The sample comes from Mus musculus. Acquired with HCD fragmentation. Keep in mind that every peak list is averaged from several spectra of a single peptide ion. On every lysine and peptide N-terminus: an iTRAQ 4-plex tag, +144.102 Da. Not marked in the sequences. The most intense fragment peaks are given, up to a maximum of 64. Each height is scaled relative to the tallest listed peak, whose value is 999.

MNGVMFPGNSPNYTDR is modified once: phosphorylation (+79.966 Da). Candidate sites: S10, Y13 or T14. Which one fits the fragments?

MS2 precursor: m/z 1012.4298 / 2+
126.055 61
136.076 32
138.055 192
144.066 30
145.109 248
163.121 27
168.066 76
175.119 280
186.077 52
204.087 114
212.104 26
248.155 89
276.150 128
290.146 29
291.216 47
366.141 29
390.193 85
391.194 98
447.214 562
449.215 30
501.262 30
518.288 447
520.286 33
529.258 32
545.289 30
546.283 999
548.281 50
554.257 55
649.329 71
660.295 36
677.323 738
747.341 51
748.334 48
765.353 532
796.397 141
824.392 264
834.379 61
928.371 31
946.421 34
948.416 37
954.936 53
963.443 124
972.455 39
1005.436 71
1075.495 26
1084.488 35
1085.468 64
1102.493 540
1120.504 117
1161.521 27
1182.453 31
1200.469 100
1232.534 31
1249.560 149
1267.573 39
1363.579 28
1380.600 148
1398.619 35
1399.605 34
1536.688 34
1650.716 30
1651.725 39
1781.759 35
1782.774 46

S10, not Y13, is consistent with y(4) at 554.257 and y(6) at 765.353. Take y(3) at 391.194, y(4) at 554.257 and y(6) at 765.353: this evidence fits S10 and not T14. The modified residue is S10: MNGVMFPGNS(+79.97)PNYTDR.

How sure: confident, 99%
What each peak is: imm(Y) 136.076, tag ion 145.109, y(1) 175.119, int PN 212.104, a(1) 248.155, b(1) 276.150, y(2) 290.146, b(2) 390.193, y(3) 391.194, b(3) 447.214, a(4) 518.288, b(4)-NH3 529.258, b(4) 546.283, y(4) 554.257, a(5) 649.329, b(5)-NH3 660.295, b(5) 677.323, y(6)-H2O 747.341, y(6)-H2O iso1 748.334, y(6) 765.353, a(6) 796.397, b(6) 824.392, y(7)-H3PO4 834.379, y(8)-H3PO4 948.416, precursor-H3PO4²⁺ 963.443, y(9)-H3PO4 1005.436, y(10)-H3PO4 1102.493, b(10)-H3PO4 1161.521, y(10)-H2O 1182.453, y(10) 1200.469, y(11)-H3PO4 1249.560, y(12)-H3PO4 1380.600, y(14)-H3PO4 1536.688